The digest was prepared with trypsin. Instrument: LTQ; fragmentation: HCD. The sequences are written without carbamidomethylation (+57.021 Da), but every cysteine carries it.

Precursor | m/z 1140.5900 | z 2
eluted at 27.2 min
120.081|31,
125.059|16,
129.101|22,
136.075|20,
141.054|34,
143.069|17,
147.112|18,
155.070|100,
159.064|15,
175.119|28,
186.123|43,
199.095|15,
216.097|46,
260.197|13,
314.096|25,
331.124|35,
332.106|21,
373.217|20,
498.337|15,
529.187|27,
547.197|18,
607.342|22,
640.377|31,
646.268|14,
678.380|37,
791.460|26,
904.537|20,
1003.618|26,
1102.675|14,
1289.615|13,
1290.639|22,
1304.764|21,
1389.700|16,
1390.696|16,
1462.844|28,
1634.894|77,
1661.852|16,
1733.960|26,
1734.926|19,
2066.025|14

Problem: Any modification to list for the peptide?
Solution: None to report.

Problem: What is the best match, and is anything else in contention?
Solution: SQDSEVGDGTTTVVLLAAEFLK (prob. 0.90)

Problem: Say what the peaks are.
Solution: 120.081 is imm(F), 129.101 is y1-H2O, 147.112 is y1, 216.097 is b2, 260.197 is y2, 314.096 is b3-NH3, 331.124 is b3, 332.106 is internal-DSE, 529.187 is b5-H2O, 547.197 is b5, 607.342 is y5, 646.268 is b6, 678.380 is y6, 791.460 is y7, 904.537 is y8, 1003.618 is y9, 1102.675 is y10, 1304.764 is y12, 1462.844 is y14, 1634.894 is y16, 1733.960 is y17

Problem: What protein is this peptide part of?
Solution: T-complex protein 1 subunit eta (CCT7, Q9SF16), residues 88 to 109.

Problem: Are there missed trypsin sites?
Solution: Missed cleavages: none.

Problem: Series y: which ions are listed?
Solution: y1, y2, y5, y6, y7, y8, y9, y10, y12, y14, y16 and y17.

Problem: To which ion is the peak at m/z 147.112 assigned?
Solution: The peak at m/z 147.112 belongs to y1, i.e. the last residue (K), charge 1+.